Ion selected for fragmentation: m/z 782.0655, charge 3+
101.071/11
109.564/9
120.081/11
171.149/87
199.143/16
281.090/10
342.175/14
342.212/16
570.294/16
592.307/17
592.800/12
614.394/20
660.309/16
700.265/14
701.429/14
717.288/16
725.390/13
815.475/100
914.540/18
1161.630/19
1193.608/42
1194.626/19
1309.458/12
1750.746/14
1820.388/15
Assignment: VVTFC(cam)GHTSQANQVNSGGVLLR
Posterior probability: 60%
Neutral mass: 2343.175 Da
Peak annotations: 101.071 (immonium Q), 120.081 (immonium F), 171.149 (a2+), 199.143 (b2+), 342.175 (int NQV), 342.212 (y7-H2O++), 614.394 (y6+), 701.429 (y7+), 815.475 (y8+), 914.540 (y9+)

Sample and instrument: The sample originates from Macaca mulatta. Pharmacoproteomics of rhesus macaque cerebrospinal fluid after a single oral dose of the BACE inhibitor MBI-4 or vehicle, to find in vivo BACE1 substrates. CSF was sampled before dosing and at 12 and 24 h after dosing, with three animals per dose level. Sample details: material: cerebrospinal fluid. Digestion was done with trypsin. The spectra come from Q Exactive, and fragmentation was by HCD.